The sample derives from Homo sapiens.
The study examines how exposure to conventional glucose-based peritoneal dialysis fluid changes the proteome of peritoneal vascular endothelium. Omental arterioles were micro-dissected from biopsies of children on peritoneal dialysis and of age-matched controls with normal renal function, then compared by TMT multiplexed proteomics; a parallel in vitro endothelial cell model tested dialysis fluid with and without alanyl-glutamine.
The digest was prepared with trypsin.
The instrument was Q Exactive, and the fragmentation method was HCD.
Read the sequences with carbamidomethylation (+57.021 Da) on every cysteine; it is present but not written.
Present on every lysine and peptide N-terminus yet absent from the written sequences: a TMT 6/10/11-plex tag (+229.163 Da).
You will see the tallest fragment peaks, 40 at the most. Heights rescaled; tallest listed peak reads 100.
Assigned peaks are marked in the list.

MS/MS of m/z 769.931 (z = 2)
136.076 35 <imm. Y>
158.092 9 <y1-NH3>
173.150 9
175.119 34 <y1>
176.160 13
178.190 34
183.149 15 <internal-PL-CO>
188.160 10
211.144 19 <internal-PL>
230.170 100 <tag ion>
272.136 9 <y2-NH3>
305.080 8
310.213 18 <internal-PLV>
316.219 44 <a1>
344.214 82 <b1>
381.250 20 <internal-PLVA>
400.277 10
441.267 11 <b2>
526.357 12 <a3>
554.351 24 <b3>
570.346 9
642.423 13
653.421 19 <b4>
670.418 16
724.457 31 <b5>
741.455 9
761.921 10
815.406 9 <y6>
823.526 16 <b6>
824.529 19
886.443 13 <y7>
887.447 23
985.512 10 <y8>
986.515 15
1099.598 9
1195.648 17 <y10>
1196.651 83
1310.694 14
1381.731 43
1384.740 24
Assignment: NPLVAVYYTNR, secure, 99%
Mods: only the fixed ones
Molecular formula: C68[13C]4H112N17[15N]O19
Calculated mass: 1537.8456 Da
Matched intensity: 60%
Backbone bonds with an ion: 7 of 10
From protein: E3 ubiquitin-protein ligase CHIP (STUB1, Q9UNE7)
Location: 56-66
Taxon: Homo sapiens
Stretches of unproven order: Y7-N10